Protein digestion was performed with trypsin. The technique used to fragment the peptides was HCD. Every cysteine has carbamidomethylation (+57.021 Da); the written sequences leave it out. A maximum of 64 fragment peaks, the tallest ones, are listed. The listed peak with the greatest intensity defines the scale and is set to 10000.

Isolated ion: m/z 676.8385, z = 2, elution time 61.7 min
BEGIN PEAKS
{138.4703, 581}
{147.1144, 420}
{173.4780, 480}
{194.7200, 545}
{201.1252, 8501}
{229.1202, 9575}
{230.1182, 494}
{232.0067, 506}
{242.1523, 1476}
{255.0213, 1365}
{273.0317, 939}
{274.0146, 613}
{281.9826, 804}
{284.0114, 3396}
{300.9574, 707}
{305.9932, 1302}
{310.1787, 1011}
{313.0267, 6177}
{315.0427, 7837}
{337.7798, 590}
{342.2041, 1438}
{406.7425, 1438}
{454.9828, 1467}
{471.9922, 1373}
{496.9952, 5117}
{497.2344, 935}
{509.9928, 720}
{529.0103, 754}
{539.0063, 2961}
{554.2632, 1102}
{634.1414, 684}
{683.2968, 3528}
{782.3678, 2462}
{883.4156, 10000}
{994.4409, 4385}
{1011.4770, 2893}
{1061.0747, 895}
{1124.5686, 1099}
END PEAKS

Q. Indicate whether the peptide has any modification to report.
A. Yes. Mods: deamidation on Q9.

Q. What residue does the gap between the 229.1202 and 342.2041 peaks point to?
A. Difference 113.0839, in line with leucine or isoleucine (L/I) (residue mass 113.0841).

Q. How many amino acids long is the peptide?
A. It contains 11 residues.

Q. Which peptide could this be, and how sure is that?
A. DLLQTVEDQ[Deamidated]YK
Reliability: 0.99

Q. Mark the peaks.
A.
147.1144,y1+
201.1252,a2+
229.1202,b2+
230.1182,int. QT
242.1523,int. LQ
310.1787,y2+
342.2041,b3+
497.2344,y8-H2O++
683.2968,y5+
782.3678,y6+
883.4156,y7+
994.4409,y8-NH3+
1011.4770,y8+
1124.5686,y9+

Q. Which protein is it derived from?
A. Angiopoietin-related protein 3 (ANGPTL3, Q9Y5C1), residues 177 to 187.